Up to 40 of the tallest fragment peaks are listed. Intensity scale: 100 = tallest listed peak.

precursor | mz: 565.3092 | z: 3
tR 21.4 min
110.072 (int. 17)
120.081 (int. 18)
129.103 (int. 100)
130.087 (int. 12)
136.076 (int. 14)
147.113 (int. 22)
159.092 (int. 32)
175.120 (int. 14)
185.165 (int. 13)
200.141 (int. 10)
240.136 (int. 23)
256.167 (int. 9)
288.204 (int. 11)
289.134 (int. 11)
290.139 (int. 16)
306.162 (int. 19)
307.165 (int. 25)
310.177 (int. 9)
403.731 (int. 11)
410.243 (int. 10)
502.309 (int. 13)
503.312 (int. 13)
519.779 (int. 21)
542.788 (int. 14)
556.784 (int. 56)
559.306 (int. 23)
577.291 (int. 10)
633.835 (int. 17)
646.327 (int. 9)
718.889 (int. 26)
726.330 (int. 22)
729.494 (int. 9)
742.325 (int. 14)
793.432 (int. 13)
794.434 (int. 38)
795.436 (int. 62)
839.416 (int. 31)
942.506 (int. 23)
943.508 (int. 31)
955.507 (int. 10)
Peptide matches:
#1 EKGIIDAKIDEYTAK	0.99
Precursor error: +7.3 ppm; Intensity explained: 40%; Bonds covered: 7 of 14; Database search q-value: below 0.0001; From protein: Hydroxylamine reductase (hcp, A0A0H3A6S9); Residues: 79-93; Organism: Nitratidesulfovibrio vulgaris
Annotated peaks:
m/z 129.10: y1-H2O
m/z 839.42: y7
m/z 718.89: y13++
m/z 240.14: b2-H2O
m/z 559.31: parent-H2O+++
m/z 147.11: y1
m/z 726.33: y6
m/z 519.78: y9++
m/z 633.84: y11++
m/z 136.08: imm. Y
m/z 130.09: y1-NH3
m/z 200.14: y2-H2O
m/z 410.24: b4-H2O
m/z 577.29: y10++

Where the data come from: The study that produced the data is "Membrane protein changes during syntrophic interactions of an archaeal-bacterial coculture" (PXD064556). Species in the dataset: Nitratidesulfovibrio vulgaris str. Hildenborough and Methanococcus maripaludis S2. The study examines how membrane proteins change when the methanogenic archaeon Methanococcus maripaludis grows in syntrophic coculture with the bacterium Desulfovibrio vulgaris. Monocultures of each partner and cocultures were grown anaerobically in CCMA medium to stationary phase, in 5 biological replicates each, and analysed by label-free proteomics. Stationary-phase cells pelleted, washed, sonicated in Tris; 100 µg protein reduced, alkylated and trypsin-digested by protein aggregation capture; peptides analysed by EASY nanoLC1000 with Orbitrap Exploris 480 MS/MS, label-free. Sample details: material: whole cells; medium: CCMA medium, anaerobic, 37 °C; time: stationary phase. Proteins were proteolysed with trypsin. The mass spectrometer used was Orbitrap Exploris 480, with HCD as the fragmentation method.